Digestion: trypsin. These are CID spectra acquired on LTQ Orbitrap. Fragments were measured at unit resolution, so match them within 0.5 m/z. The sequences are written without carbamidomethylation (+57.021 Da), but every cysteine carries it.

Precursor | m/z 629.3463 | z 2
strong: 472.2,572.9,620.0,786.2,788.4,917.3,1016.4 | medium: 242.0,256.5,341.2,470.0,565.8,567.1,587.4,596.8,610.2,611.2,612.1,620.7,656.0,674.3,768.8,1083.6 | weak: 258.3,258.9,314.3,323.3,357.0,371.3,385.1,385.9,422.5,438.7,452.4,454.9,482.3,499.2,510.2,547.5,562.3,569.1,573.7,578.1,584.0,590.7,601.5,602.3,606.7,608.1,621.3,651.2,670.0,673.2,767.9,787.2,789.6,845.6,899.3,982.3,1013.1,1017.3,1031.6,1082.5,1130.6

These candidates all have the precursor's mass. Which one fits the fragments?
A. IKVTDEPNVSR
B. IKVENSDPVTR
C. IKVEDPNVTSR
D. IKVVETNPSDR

Final answer: B, IKVENSDPVTR.

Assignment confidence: 99%
Ion assignments:
472.2: y4
587.4: y5
674.3: y6
788.4: y7
917.3: y8
1016.4: y9
572.9: y10 2+
242.0: b2
341.2: b3
786.2: b7
982.3: b9
1083.6: b10
452.4: b4-H2O
620.0: prec-H2O 2+
787.2: b7 M+1
789.6: y7 M+1
1017.3: y9 M+1